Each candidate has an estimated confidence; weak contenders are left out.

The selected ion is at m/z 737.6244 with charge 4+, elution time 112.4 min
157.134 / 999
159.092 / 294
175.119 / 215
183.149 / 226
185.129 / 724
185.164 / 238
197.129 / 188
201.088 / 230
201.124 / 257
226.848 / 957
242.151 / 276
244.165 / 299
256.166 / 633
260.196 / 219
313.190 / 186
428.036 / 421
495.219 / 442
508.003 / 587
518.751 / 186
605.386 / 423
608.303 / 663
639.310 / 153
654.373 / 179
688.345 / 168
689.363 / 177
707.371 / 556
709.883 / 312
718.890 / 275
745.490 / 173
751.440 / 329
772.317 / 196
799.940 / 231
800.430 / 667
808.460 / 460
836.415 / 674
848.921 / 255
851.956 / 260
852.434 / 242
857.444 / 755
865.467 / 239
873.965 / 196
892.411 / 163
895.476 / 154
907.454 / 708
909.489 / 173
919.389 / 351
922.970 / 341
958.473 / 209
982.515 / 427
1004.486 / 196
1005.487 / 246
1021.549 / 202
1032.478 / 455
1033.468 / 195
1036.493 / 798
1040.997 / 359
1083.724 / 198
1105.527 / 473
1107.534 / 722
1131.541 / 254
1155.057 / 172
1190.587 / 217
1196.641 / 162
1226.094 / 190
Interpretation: ALALQAAVEGC[Carbamidomethyl]VNHMWTISC[Carbamidomethyl]LQLHPK, 0.90
Molecular formula: C129H207N37O36S3; Monoisotopic mass: 2946.4667 Da; Matched intensity: 27%; Protein's organism: Escherichia coli; Order not fixed by the main ion series: A1-L2, L4-Q5, G10-W16, T17-I18, C20-H24, P25-K26
Peak labels: a2 at 157.134, b2 at 185.129, b3 at 256.166, y18^2 at 1105.527, y17-17^2 at 1032.478, y8 at 982.515, y17^2 at 1040.997, y2 at 244.165, imm. W at 159.092, AAV internal at 242.151, y20^2 at 1190.587, y21^2 at 1226.094, ALQ internal at 313.190, y19^2 at 1155.057, y10 at 1196.641, y7 at 895.476

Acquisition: Source organism: Escherichia coli. Recorded for this sample: material: cells. The digesting enzyme was trypsin. MS/MS fragmentation: HCD.